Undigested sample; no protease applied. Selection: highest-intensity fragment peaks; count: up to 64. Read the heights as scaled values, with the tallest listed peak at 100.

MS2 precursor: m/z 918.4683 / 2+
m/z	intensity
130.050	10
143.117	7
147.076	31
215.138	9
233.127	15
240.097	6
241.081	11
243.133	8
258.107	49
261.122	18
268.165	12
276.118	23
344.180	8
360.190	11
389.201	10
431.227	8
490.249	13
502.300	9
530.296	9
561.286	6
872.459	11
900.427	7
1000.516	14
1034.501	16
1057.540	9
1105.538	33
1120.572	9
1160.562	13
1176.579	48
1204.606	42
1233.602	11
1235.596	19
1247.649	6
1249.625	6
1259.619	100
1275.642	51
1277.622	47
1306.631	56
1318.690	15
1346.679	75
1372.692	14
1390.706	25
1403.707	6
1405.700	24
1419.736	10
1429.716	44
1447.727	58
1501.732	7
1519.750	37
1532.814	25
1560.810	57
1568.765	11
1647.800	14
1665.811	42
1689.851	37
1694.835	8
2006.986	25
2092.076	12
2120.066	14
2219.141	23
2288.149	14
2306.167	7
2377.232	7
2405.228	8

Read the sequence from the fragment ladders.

The precursor appears at m/z 918.4683 with charge 2+; its neutral mass is 1834.922 Da.

y series, reading in from the C-terminus, initial value water plus a proton (19.018):
y1 147.076: +128.058 = Q
y2 276.118: +129.042 = E
y3 389.201: +113.083 = L/I
y4 490.249: +101.048 = T
y5 561.286: +71.037 = A
y? 1120.572: +559.286 = a stretch that the mass alone does not identify
y? 1235.596: +115.024 = D
y? 1306.631: +71.035 = A
y? 1405.700: +99.069 = V
y? 1568.765: +163.065 = Y
y? 1665.811: +97.046 = P
Delta (MH+ - last y): 170.12 = a gap (could be A + V, or G + L/I, in either order)

b ions: N-terminus first, starting mass one proton (1.007):
b? 268.165: +267.158 = a stretch that the mass alone does not identify
b? 431.227: +163.062 = Y
b? 530.296: +99.069 = V
b? 872.459: +342.163 = a gap (could be R + W, in either order)
b? 1000.516: +128.057 = Q
b? 1057.540: +57.024 = G
b? 1204.606: +147.066 = F
b? 1275.642: +71.036 = A
b? 1346.679: +71.037 = A
b? 1447.727: +101.048 = T
b? 1560.810: +113.083 = L/I
b? 1689.851: +129.041 = E
Remaining mass between the last b ion and MH+ - H2O: 128.07 = Q

Across the two ladders, b 872.459 to the complement of y 1120.572: 156.09 = R

Putting the steps together: <gap 170.12>PYVADRQGFAATLEQ. This is not a full sequence. I and L are not distinguished.

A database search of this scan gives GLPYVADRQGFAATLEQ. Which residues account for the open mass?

170.12: GL, 170.106 by calculation
Its calculated mass is 1834.921 Da, and the precursor gives 1834.922.

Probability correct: 0.99
Ions assigned: y1-NH3 (130.050); a2 (143.117); y1 (147.076); internal-TL (215.138); internal-PY-CO (233.127); internal-LE (243.133); y2-H2O (258.107); internal-PY (261.122); b3 (268.165); y2 (276.118); internal-TLE (344.180); internal-PYV (360.190); y3 (389.201); b4 (431.227); y4 (490.249); a5 (502.300); b5 (530.296); y5 (561.286); b8 (872.459); b9 (1000.516); b10 (1057.540); y10 (1120.572); b11 (1204.606); y11 (1235.596); a12 (1247.649); b12 (1275.642); y12 (1306.631); a13 (1318.690); b13 (1346.679); y13 (1405.700); a14 (1419.736); b14-H2O (1429.716); b14 (1447.727); a15 (1532.814); b15 (1560.810); y14 (1568.765); y15-H2O (1647.800); y15 (1665.811); b16 (1689.851)